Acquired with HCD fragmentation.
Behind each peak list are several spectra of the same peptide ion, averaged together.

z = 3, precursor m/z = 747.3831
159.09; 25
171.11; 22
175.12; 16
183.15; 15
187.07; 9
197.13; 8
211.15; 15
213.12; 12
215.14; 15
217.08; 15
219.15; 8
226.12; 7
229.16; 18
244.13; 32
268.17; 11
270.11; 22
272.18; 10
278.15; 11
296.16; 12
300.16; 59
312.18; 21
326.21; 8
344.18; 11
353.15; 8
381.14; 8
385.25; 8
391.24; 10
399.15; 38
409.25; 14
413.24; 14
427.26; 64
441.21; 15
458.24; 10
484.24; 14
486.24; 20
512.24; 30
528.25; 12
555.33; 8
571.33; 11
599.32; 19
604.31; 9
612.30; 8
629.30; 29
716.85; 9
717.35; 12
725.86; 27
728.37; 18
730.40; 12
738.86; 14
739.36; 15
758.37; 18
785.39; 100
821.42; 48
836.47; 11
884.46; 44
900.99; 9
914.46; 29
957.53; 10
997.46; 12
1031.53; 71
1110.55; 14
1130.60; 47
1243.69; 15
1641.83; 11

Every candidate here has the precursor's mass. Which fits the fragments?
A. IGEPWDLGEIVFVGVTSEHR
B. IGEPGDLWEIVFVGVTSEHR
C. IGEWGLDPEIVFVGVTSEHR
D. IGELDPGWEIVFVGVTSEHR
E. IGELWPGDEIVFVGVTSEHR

Answer: E

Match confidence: 0.99
Interpreted peaks:
175.12 → y1
312.18 → y2
528.25 → y4
629.30 → y5
728.37 → y6
785.39 → y7
884.46 → y8
1031.53 → y9
1130.60 → y10
1243.69 → y11
1641.83 → y15
821.42 → y15++
914.46 → y16++
171.11 → b2
300.16 → b3
413.24 → b4
599.32 → b5
997.46 → b9
1110.55 → b10
385.25 → a4
571.33 → a5
187.07 → int GE
217.08 → int SE
270.11 → int PGD
399.15 → int PGDE
486.24 → int GELW
512.24 → int PGDEI
159.09 → W immonium